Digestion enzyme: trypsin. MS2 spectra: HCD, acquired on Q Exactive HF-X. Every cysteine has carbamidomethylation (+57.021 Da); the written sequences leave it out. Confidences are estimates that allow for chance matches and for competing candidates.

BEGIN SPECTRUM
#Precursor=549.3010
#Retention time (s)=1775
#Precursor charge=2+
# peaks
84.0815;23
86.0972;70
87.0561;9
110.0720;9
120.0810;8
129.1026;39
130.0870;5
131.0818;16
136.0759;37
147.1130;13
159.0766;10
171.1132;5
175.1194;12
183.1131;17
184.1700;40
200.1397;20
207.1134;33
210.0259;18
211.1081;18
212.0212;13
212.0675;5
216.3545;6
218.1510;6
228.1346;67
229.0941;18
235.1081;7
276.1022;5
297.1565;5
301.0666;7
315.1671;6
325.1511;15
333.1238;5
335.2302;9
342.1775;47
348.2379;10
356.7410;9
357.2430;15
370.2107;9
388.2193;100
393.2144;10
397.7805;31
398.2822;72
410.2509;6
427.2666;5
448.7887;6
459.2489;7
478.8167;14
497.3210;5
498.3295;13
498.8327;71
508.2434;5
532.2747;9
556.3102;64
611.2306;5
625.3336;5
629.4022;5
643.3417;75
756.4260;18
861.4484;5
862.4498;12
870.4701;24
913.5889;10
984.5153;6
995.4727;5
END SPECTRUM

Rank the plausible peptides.
LNNLSPAPGSK, 99%

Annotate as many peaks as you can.
K-17 immonium 84.0815, L/I immonium 86.0972, N immonium 87.0561, y1-18 129.1026, y1-17 130.0870, y1 147.1130, a2 200.1397, b2-17 211.1081, b2 228.1346, int(NN) 229.0941, int(NLS-18) 297.1565, int(NLS) 315.1671, b3-17 325.1511, b3 342.1775, y4-18 370.2107, y4 388.2193, y6 556.3102, y7-18 625.3336, y7 643.3417, y8 756.4260, y9 870.4701, y10 984.5153

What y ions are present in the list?
y1, y4, y6, y7, y8, y9 and y10.

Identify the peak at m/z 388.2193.
Identity of m/z 388.2193: y4 - the last 4 residues (PGSK), charge 1+.

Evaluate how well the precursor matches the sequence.
Using the theoretical m/z of 549.3011, one obtains an error of -0.2 ppm.

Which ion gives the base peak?
That peak, m/z 388.2193, is y4: the last 4 residues (PGSK), charge 1+.